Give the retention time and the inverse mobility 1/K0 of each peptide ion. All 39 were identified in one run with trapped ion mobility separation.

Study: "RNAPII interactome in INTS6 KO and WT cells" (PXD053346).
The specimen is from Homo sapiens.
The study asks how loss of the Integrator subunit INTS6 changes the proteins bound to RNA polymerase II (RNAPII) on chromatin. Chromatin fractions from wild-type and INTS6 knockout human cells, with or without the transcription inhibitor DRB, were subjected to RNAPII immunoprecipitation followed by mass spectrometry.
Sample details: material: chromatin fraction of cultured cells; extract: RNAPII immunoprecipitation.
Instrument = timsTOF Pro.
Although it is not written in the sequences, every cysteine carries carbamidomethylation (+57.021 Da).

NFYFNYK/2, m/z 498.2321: 24.8 min, 1/K0 0.820
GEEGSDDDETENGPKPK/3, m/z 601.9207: 6.0 min, 1/K0 0.750
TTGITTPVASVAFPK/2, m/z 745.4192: 29.5 min, 1/K0 1.005
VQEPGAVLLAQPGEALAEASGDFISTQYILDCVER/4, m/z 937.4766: 42.9 min, 1/K0 1.126
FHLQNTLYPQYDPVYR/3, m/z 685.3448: 28.5 min, 1/K0 0.869
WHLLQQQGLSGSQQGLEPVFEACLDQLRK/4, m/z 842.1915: 37.3 min, 1/K0 1.021
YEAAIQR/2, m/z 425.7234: 10.2 min, 1/K0 0.754
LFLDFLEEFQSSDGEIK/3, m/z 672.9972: 42.8 min, 1/K0 0.887
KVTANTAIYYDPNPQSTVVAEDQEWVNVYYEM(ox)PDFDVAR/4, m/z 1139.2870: 38.3 min, 1/K0 1.014
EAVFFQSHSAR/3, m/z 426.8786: 16.0 min, 1/K0 0.761
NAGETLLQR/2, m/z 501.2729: 15.5 min, 1/K0 0.825
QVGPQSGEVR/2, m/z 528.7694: 8.8 min, 1/K0 0.824
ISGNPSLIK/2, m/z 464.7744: 15.5 min, 1/K0 0.775
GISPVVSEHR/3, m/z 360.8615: 11.3 min, 1/K0 0.717
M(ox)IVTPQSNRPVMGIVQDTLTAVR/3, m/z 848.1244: 34.5 min, 1/K0 0.964
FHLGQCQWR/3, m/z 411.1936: 19.2 min, 1/K0 0.701
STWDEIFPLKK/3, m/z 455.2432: 31.1 min, 1/K0 0.752
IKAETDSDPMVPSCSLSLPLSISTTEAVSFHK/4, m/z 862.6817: 35.8 min, 1/K0 0.986
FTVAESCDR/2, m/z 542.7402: 12.9 min, 1/K0 0.843
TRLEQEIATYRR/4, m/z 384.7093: 16.3 min, 1/K0 0.714
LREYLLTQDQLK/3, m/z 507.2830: 22.2 min, 1/K0 0.768
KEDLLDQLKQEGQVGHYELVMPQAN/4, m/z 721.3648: 33.9 min, 1/K0 0.809
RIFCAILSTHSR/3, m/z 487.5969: 18.1 min, 1/K0 0.787
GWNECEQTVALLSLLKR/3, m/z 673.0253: 40.9 min, 1/K0 0.923
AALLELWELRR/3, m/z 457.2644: 34.2 min, 1/K0 0.749
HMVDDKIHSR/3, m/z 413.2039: 5.6 min, 1/K0 0.734
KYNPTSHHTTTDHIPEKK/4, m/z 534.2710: 5.5 min, 1/K0 0.761
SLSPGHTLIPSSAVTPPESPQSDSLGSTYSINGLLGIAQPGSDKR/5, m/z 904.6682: 41.6 min, 1/K0 1.007
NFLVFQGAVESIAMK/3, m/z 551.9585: 41.5 min, 1/K0 0.822
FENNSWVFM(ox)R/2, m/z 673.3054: 26.7 min, 1/K0 0.924
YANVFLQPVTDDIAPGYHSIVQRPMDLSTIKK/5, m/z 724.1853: 33.3 min, 1/K0 0.912
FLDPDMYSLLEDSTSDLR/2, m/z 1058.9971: 42.6 min, 1/K0 1.201
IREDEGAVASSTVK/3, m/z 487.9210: 10.5 min, 1/K0 0.790
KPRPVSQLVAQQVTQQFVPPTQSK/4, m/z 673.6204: 25.8 min, 1/K0 0.869
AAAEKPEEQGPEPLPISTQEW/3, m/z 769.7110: 31.3 min, 1/K0 0.890
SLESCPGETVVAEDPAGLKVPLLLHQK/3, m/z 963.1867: 32.0 min, 1/K0 1.055
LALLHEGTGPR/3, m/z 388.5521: 16.5 min, 1/K0 0.731
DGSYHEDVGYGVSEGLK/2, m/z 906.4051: 19.2 min, 1/K0 1.075
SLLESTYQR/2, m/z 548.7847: 17.7 min, 1/K0 0.857